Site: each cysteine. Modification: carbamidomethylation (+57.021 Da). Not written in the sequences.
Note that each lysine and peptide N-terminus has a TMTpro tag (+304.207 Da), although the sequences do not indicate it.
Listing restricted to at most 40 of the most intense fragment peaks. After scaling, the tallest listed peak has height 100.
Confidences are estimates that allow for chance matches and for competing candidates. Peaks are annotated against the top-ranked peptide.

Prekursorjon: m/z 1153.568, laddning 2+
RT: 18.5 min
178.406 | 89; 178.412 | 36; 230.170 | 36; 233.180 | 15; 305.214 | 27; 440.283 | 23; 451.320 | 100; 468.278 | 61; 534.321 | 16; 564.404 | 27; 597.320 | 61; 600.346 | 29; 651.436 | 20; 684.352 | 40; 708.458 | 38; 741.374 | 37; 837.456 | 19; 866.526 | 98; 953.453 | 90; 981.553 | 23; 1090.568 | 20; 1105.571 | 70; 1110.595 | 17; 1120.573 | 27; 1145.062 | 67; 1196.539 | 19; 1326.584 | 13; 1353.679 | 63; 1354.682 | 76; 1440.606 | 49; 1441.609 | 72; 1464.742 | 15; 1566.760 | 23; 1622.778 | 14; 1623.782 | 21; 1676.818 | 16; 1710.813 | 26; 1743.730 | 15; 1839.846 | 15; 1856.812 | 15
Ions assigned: 451.320 -> y1 +K, 564.404 -> y2 +L, 651.436 -> y3 +S, 708.458 -> y4 +G, 866.526 -> y6 +GT, 981.553 -> y7 +D, 1110.595 -> y8 +E, 1353.679 -> y11 +GGE, 1622.778 -> y14 +GPD, 468.278 -> b1 +Y, 597.320 -> b2 +E, 684.352 -> b3 +S, 741.374 -> b4 +G, 953.453 -> b6 +PD, 1196.539 -> b9 +GGE, 1440.606 -> b11 +ED, 440.283 -> a1, 1145.062 -> p-17^2, 305.214 -> tag ion, 1354.682 -> y11 M+1, 1441.609 -> b11 M+1, 1623.782 -> y14 M+1
Putative peptide: YESGPDGGEEDGTGSLK
Reliability: 99%
Calculated monoisotopic mass: 2305.1207 Da; Explained intensity: 68%; Backbone bonds with an ion: 12 of 16; From protein: Isoform N of Kinesin light chain 1 (KLC1, Q07866-6); Location: 532-548; Organism: Homo sapiens; Observed mass: 2305.121 Da

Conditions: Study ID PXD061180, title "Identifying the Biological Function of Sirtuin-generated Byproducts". Sample organism: Homo sapiens. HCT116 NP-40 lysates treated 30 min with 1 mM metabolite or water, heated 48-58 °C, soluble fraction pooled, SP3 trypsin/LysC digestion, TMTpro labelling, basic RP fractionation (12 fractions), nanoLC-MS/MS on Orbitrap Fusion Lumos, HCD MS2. Conditions of this sample: strain: HCT116; material: cell lysate; extract: soluble fraction after 48-58 °C heat gradient; multiplexed treatments: water control, O-acetyl-ADP-ribose, ADP-ribose, nicotinamide, NAD, AMP (1 mM each). The protease here was trypsin. The spectra come from Orbitrap Fusion Lumos, and fragmentation was by HCD.